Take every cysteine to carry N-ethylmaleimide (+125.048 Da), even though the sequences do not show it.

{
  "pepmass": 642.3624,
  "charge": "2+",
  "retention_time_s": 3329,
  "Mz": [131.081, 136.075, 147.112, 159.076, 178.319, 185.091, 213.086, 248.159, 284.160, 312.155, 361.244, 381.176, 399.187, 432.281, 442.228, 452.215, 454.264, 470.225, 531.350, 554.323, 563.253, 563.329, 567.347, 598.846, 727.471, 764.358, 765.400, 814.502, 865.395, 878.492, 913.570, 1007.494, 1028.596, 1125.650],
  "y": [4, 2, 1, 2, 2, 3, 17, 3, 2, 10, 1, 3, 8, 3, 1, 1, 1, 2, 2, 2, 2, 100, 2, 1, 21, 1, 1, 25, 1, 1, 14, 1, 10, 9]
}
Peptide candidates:
  SAPDVSPVVAITK: 99%
PTMs: none | Theoretical neutral mass: 1282.7133 Da | Mass error: -2.4 ppm | Intensity explained: 93% | Bond coverage: 11 of 12 | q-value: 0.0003 | Measured neutral mass: 1282.710 Da | Residues the ladder does not order: P7-V8
Assignments:
131.081: a(2)+
147.112: y(1)+
159.076: b(2)+
185.091: int. SP
213.086: int. PD
248.159: y(2)+
284.160: int. VSP
312.155: int. PDV
361.244: y(3)+
399.187: int. PDVS
432.281: y(4)+
442.228: a(5)+
452.215: b(5)-H2O+
470.225: b(5)+
531.350: y(5)+
554.323: y(11)-H2O++
563.329: y(11)++
598.846: y(12)++
727.471: y(7)+
814.502: y(8)+
913.570: y(9)+
1028.596: y(10)+
1125.650: y(11)+

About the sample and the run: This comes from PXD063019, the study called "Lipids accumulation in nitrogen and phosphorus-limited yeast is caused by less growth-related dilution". The study's record names Yarrowia lipolytica and Rhodotorula toruloides. Sample details: strain: IFO0880; material: cells; method: label-free data-dependent acquisition, Orbitrap Fusion Lumos. Protease: trypsin. The method of fragmentation was HCD.